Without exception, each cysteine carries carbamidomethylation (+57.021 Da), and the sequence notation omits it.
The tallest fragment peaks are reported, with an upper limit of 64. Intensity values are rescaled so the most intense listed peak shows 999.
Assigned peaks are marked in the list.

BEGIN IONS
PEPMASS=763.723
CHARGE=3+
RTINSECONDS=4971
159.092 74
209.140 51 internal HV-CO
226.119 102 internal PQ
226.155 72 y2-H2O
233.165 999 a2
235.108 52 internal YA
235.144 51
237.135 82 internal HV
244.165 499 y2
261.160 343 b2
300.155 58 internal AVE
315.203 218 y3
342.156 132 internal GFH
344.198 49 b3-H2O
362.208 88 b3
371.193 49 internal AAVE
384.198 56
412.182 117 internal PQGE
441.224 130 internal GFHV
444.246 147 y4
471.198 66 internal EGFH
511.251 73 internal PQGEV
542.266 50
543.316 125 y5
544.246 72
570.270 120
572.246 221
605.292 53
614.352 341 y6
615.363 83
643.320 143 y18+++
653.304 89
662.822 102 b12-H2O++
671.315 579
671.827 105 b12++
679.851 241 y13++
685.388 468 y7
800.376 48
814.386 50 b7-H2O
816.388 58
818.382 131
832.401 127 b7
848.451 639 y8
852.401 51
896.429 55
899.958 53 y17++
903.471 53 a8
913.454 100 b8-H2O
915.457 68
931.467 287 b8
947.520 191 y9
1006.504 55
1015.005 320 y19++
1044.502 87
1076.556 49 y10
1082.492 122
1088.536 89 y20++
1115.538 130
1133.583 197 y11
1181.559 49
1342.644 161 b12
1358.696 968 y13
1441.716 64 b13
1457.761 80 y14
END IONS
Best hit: LFTEGFHVPQGEVYAAVEAPK
ID confidence: 99%
Runners-up: none in contention
PTMs: none
Molecular formula: C107H157N25O31
Theoretical neutral mass: 2288.1477 Da
Cleavages seen: 16 of 20
Source protein: NADH-quinone oxidoreductase subunit D (nuoD, A0A3G8M0D9)
Residues: 327-347
Measured neutral mass: 2288.147 Da

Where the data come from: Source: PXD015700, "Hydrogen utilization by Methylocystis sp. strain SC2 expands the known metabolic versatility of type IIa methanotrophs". The sample derives from Methylocystis hydrogenophila. The sample: strain: SC2; material: cells. Cleavage enzyme: trypsin. MS/MS acquired on Q Exactive.